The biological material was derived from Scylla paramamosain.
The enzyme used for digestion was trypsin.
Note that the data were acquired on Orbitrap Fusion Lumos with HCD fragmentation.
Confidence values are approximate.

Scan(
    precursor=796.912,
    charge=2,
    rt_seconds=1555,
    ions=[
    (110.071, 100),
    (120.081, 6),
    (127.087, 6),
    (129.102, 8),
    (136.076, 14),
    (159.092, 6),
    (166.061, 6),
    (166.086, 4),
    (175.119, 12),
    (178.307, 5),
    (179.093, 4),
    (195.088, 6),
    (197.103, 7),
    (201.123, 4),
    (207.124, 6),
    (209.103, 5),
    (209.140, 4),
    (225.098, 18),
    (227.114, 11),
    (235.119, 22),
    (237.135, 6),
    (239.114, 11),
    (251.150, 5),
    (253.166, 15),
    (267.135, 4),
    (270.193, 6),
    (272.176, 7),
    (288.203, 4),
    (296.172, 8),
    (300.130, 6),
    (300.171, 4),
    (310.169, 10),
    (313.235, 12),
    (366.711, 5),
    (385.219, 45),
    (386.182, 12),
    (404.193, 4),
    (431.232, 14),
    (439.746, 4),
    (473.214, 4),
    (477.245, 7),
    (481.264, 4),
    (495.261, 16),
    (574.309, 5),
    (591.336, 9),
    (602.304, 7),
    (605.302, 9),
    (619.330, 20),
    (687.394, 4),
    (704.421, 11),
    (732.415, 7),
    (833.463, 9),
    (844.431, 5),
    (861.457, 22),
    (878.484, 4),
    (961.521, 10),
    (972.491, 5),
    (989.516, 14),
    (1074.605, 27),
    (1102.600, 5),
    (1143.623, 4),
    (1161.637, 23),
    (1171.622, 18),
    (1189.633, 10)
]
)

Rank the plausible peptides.
IRDPHLEQLSHTF
Posterior probability: 99%
Could also be: none

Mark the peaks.
| m/z | ion |
|---|---|
| 166.086 | y1 |
| 267.135 | y2 |
| 404.193 | y3 |
| 270.193 | b2 |
| 385.219 | b3 |
| 619.330 | b5 |
| 732.415 | b6 |
| 366.711 | b6²⁺ |
| 861.457 | b7 |
| 431.232 | b7²⁺ |
| 989.516 | b8 |
| 495.261 | b8²⁺ |
| 1102.600 | b9 |
| 1189.633 | b10 |
| 386.182 | y3-H2O |
| 473.214 | y4-H2O |
| 253.166 | b2-NH3 |
| 602.304 | b5-NH3 |
| 844.431 | b7-NH3 |
| 972.491 | b8-NH3 |
| 1171.622 | b10-H2O |
| 591.336 | a5 |
| 704.421 | a6 |
| 833.463 | a7 |
| 961.521 | a8 |
| 1074.605 | a9 |
| 1161.637 | a10 |
| 197.103 | SH-CO internal |
| 201.123 | LS internal |
| 207.124 | PH-CO internal |
| 225.098 | SH internal |
| 235.119 | PH internal |
| 239.114 | HT internal |
| 251.150 | HL internal |
| 477.245 | PHLE internal |
| 605.302 | PHLEQ internal |
| 110.071 | imm. H |
| 120.081 | imm. F |